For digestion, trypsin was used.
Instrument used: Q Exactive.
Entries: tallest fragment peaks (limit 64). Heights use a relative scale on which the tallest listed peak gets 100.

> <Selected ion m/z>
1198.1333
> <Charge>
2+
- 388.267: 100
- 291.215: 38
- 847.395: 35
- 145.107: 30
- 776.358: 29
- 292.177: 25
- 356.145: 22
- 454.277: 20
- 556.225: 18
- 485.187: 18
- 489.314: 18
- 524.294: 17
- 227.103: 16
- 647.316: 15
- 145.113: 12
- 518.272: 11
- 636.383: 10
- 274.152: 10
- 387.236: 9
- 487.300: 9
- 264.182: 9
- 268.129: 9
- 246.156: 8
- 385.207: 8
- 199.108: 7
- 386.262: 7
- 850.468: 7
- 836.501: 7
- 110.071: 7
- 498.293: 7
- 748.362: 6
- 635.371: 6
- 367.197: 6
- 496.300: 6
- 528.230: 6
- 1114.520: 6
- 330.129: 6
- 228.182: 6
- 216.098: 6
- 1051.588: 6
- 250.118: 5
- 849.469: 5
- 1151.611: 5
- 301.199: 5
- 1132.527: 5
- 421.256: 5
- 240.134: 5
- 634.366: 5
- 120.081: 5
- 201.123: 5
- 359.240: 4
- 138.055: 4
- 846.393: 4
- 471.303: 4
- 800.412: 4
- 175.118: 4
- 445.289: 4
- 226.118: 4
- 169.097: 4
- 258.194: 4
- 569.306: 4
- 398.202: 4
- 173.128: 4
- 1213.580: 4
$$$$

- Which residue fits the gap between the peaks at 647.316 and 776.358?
  The peaks are 129.042 apart, matching glutamate (E) with residue mass 129.043.

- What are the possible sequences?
  1. (+144.10)-FPEEEAPSTVLSQSLFTPK(+144.10) - 99%

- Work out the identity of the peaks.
  120.08: imm(F); 169.10: internal AP; 173.13: internal TV-CO; 199.11: internal TP; 201.12: internal TV; 216.10: internal SQ; 227.10: internal PE; 264.18: a(1); 291.22: y(1); 292.18: b(1); 330.13: internal EEA; 356.15: internal PEE; 385.21: internal PSTV; 388.27: y(2); 471.30: y(3)-H2O; 485.19: internal PEEE; 489.31: y(3); 498.29: internal PSTVL; 518.27: b(3); 556.23: internal PEEEA; 636.38: y(4); 647.32: b(4); 748.36: a(5); 776.36: b(5); 836.50: y(6); 847.40: b(6); 1051.59: y(8); 1114.52: b(9)-H2O; 1132.53: b(9); 1213.58: b(10)-H2O